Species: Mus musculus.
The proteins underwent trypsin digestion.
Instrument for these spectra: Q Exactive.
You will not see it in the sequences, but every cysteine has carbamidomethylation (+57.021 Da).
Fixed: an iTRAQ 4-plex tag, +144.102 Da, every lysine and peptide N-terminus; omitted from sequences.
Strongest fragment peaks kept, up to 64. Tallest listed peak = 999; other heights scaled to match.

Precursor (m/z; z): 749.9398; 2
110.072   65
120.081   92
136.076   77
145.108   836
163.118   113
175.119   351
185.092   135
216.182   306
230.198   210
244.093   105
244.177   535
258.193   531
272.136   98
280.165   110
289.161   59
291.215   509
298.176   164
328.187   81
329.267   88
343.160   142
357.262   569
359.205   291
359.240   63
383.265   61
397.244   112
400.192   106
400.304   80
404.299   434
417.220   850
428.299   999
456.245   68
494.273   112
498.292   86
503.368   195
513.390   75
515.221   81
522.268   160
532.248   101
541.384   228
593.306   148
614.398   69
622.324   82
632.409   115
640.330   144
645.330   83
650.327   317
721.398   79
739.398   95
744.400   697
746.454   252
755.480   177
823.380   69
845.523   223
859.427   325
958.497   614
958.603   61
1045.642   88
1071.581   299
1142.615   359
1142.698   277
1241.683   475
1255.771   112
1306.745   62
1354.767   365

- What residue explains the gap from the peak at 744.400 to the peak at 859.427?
  The spacing comes out at 115.027. That corresponds to aspartate (D), residue mass 115.027.

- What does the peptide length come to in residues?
  Its length is 12 residues.

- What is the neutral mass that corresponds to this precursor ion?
  That works out to 1497.865 Da: (m/z − 1.00728) × 2.

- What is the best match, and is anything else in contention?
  {"LVAIVDVIDQNR": 0.99}

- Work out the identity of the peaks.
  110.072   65 none
120.081   92 none
136.076   77 none
145.108   836 tag ion
163.118   113 none
175.119   351 y1
185.092   135 none
216.182   306 none
230.198   210 a1
244.093   105 int DQ
244.177   535 none
258.193   531 b1
272.136   98 y2-17
280.165   110 none
289.161   59 y2
291.215   509 none
298.176   164 none
328.187   81 int IVD
329.267   88 a2
343.160   142 none
357.262   569 b2
359.205   291 none
359.240   63 none
383.265   61 int VAIV
397.244   112 none
400.192   106 y3-17
400.304   80 a3
404.299   434 none
417.220   850 y3
428.299   999 b3
456.245   68 int VIDQ
494.273   112 none
498.292   86 none
503.368   195 none
513.390   75 a4
515.221   81 y4-17
522.268   160 none
532.248   101 y4
541.384   228 b4
593.306   148 none
614.398   69 none
622.324   82 none
632.409   115 none
640.330   144 none
645.330   83 y5
650.327   317 none
721.398   79 none
739.398   95 none
744.400   697 y6
746.454   252 none
755.480   177 b6
823.380   69 none
845.523   223 none
859.427   325 y7
958.497   614 y8
958.603   61 none
1045.642   88 none
1071.581   299 y9
1142.615   359 y10
1142.698   277 none
1241.683   475 y11
1255.771   112 none
1306.745   62 b11-18
1354.767   365 none